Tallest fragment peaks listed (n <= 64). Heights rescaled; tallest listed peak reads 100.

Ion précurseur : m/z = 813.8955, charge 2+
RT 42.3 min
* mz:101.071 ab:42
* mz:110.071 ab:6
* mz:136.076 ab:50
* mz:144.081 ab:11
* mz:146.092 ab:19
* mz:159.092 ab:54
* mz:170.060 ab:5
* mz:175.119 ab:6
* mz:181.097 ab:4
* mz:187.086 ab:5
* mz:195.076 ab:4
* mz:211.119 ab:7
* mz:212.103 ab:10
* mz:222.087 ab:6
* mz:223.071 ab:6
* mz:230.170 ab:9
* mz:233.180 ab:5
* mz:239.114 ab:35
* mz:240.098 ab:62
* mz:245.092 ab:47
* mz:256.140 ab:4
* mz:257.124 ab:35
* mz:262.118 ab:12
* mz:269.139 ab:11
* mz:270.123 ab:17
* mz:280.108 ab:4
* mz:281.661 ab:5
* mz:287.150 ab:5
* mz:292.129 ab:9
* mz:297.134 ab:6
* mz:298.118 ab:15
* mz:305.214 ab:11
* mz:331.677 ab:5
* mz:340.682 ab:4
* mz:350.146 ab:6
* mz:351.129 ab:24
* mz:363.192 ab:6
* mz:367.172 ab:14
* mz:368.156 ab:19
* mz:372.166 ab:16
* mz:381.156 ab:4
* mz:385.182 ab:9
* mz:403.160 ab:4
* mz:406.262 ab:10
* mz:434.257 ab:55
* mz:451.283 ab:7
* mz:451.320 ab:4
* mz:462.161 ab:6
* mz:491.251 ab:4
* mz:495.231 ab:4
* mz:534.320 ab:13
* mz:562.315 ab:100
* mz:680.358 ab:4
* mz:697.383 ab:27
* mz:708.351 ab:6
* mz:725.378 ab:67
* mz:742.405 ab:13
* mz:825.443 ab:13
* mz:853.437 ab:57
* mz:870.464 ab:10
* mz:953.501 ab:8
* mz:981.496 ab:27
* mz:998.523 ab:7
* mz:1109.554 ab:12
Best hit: [TMTpro]-EQYQQQQQWG 0.99
Modified residues: a TMTpro tag on the N-terminus
Explained intensity: 58%
Bond coverage: 7 of 9
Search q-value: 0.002
Protein: Heterogeneous nuclear ribonucleoprotein D0 (HNRNPD, Q14103)
Organism: Homo sapiens
Precursor neutral mass: 1625.776 Da
Termini: one end was not made by the enzyme
Peak assignments: 101.07 -> Q immonium | 136.08 -> Y immonium | 159.09 -> W immonium | 257.12 -> internal-QQ | 262.12 -> y2 | 292.13 -> internal-QY | 305.21 -> intact tag | 372.17 -> y3-H2O | 385.18 -> internal-QQQ | 406.26 -> a1 | 434.26 -> b1 | 534.32 -> a2 | 562.32 -> b2 | 697.38 -> a3 | 708.35 -> b3-NH3 | 725.38 -> b3 | 825.44 -> a4 | 853.44 -> b4 | 953.50 -> a5 | 981.50 -> b5 | 1109.55 -> b6

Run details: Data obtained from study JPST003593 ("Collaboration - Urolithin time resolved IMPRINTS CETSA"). Organism: Homo sapiens. Recorded for this sample: strain: HEK293; material: cells; fraction: 2. Peptides were produced with trypsin as the protease. Instrument: Q Exactive; fragmentation: HCD.